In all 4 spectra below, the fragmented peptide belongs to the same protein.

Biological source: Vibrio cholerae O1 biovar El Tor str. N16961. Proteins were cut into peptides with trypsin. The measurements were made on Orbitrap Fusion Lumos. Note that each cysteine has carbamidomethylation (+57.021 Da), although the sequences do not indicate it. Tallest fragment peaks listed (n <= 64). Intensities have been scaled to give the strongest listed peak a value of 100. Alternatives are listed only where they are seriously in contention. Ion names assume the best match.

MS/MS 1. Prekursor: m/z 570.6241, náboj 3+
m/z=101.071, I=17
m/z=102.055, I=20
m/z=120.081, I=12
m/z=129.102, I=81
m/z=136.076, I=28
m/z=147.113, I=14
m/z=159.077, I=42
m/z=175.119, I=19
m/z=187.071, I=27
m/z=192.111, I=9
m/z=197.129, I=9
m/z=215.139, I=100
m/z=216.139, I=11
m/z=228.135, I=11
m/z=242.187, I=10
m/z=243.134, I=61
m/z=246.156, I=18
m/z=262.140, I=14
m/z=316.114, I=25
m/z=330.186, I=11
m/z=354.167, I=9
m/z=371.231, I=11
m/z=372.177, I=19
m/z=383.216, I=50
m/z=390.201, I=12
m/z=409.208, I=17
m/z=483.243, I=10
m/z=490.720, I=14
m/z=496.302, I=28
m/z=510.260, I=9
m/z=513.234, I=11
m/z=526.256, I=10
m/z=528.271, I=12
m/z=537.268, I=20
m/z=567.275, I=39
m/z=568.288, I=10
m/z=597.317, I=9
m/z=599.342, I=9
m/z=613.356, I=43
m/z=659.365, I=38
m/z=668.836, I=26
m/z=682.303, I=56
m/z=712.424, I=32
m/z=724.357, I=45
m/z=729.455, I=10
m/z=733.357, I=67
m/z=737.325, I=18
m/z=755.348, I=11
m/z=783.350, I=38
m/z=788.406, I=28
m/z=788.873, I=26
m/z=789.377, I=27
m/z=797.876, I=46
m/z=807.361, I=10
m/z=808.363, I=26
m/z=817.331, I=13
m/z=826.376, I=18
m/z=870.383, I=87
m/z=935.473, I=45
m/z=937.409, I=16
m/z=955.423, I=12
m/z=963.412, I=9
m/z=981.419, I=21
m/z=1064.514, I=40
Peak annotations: 870.383 = y8; 129.102 = y1-H2O; 682.303 = y6; 613.356 = b5; 567.275 = y5; 783.350 = y7; 712.424 = b6; 981.419 = y9-NH3; 102.055 = imm E; 101.071 = imm Q; 409.208 = y3; 490.720 = y9-H2O^2; 147.113 = y1; 262.140 = y2; 120.081 = imm F; 371.231 = b3; 242.187 = b2; 510.260 = y4
Proposed sequence: LKELEVQSTDGTFDK (99%)
Apparently also in the isolation window: LEEGSKEFEYLHAR/3 at m/z 569.95, with 175.119 = y1; 243.134 = b2; 246.156 = y2; 372.177 = b3; 383.216 = y3; 496.302 = y4; 659.365 = y5; 788.406 = y6; 935.473 = y7; 1064.514 = y8

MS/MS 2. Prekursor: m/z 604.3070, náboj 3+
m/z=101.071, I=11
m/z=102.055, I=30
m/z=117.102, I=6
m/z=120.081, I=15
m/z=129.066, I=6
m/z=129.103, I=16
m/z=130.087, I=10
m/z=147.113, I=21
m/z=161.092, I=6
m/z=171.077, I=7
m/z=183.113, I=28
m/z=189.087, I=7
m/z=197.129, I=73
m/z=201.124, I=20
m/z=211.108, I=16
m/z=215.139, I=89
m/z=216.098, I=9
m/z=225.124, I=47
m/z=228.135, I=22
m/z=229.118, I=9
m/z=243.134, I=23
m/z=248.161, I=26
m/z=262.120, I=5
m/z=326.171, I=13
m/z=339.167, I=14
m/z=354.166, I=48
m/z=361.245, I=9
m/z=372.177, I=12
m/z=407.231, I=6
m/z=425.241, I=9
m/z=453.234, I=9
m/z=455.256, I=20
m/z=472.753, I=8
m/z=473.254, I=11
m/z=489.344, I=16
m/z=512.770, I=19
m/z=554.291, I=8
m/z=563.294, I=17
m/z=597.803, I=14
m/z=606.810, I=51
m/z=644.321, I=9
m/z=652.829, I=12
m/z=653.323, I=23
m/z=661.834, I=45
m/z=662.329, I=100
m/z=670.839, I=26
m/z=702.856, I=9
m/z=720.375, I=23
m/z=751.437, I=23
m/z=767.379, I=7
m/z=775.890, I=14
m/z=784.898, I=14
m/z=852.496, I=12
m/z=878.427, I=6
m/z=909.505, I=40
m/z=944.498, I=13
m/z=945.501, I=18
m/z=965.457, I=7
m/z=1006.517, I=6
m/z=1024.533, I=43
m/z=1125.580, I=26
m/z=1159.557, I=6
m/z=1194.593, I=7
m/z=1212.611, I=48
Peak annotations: 662.329 = y12-NH3^2; 215.139 = a2; 606.810 = y11^2; 1212.611 = y11; 354.166 = b3-H2O; 225.124 = b2-H2O; 661.834 = y12-H2O^2; 1024.533 = y9; 909.505 = y8; 102.055 = a1; 670.839 = y12^2; 1125.580 = y10; 248.161 = y2; 243.134 = b2; 720.375 = y13^2; 751.437 = y6; 228.135 = internal VQ; 147.113 = y1; 201.124 = internal EV-CO; 455.256 = y8^2; 512.770 = y9^2; 563.294 = y10^2; 489.344 = y4; 211.108 = internal EV-H2O; 129.103 = y1-H2O; 120.081 = imm F; 597.803 = y11-H2O^2; 784.898 = y14^2; 775.890 = y14-H2O^2; 372.177 = b3; 101.071 = imm Q; 130.087 = y1-NH3; 361.245 = y3; 216.098 = internal QS; 229.118 = internal EV; 453.234 = b4-H2O; 554.291 = y10-H2O^2; 1194.593 = y11-H2O; 171.077 = internal ST-H2O; 189.087 = internal ST; 1006.517 = y9-H2O; 161.092 = internal ST-CO
Proposed sequence: ELEVQSTDGTFDKLTK (99%)

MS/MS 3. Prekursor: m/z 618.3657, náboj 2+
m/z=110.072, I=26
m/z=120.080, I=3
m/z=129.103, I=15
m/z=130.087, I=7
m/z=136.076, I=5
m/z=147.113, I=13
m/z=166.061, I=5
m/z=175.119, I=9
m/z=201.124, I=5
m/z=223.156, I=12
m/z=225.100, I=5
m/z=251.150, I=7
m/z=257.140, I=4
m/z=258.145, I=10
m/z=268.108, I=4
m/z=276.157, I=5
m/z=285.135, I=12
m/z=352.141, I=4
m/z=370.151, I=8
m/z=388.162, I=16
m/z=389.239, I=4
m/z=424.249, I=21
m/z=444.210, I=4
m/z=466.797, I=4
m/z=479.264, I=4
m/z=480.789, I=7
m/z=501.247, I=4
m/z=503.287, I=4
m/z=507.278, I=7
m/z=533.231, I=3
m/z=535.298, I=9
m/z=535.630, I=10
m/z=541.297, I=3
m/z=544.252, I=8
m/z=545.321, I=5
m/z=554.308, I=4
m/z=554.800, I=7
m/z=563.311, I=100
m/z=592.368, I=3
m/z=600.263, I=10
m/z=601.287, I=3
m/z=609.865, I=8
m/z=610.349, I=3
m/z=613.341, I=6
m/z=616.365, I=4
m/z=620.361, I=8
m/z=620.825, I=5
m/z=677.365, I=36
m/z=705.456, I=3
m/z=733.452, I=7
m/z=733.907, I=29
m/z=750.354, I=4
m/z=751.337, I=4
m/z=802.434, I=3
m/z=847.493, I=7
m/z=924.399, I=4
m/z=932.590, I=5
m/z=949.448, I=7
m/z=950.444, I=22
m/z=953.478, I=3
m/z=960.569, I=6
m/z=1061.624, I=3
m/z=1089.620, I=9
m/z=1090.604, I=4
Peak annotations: 110.072 = imm H; 424.249 = b7^2; 129.103 = y1-H2O; 147.113 = y1; 258.145 = y2-H2O; 1089.620 = b9; 620.361 = b5; 507.278 = b4; 733.452 = b6; 847.493 = b7; 480.789 = b8^2; 130.087 = y1-NH3; 960.569 = b8; 276.157 = y2; 545.321 = b9^2; 503.287 = y4; 616.365 = y5; 389.239 = y3; 592.368 = a5; 1061.624 = a9; 705.456 = a6
Proposed sequence: NRVHIINLEK (98%)

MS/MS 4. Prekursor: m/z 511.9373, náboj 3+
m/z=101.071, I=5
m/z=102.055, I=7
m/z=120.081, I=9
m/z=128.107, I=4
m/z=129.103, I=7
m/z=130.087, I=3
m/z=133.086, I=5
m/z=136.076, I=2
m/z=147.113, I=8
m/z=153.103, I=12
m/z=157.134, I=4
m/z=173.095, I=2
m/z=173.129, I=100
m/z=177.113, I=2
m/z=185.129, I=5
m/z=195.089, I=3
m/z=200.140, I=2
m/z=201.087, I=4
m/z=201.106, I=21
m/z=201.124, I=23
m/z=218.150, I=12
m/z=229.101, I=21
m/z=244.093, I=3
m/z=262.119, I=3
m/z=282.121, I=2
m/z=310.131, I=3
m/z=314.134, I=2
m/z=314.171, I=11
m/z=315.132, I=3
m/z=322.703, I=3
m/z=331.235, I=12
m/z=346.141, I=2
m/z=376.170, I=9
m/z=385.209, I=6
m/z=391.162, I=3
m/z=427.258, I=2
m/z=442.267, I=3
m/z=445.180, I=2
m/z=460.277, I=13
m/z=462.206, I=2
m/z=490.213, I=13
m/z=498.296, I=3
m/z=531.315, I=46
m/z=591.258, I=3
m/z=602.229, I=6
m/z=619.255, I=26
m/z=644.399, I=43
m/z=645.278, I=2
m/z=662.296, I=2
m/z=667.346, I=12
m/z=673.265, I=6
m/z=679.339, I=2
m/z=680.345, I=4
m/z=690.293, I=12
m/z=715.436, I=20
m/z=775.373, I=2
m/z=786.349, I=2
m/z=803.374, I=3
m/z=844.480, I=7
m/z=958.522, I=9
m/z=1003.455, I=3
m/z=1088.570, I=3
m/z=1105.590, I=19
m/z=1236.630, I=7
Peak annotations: 173.129 = a2; 531.315 = y5; 644.399 = y6; 619.255 = internal PMFNE; 201.124 = b2; 229.101 = internal PM; 201.106 = internal PM-CO; 715.436 = y7; 1105.590 = y10; 490.213 = internal PMFN; 460.277 = y4; 218.150 = y2; 331.235 = y3; 667.346 = y12^2; 690.293 = internal PMFNEA; 314.171 = internal EAL; 958.522 = y9; 376.170 = internal PMF; 120.081 = imm F; 147.113 = y1; 129.103 = y1-H2O; 844.480 = y8; 102.055 = imm E; 1236.630 = y11; 385.209 = internal EALA; 185.129 = internal AL; 157.134 = internal AL-CO; 201.087 = internal EA; 262.119 = internal FN; 1088.570 = y10-NH3; 442.267 = y4-H2O; 130.087 = y1-NH3; 391.162 = internal FNE; 244.093 = internal NE; 322.703 = y6^2; 315.132 = internal NEA; 200.140 = y2-H2O; 427.258 = internal LAEL
Proposed sequence: TVPMFNEALAELAK (99%)

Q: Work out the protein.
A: Small ribosomal subunit protein uS2 (rpsB, Q9KPV2).

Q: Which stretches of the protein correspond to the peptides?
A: NRVHIINLEK (36-45), TVPMFNEALAELAK (46-59), LKELEVQSTDGTFDK (114-128), ELEVQSTDGTFDKLTK (116-131).

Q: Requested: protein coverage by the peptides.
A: A total of 42 of 242 residues (17%).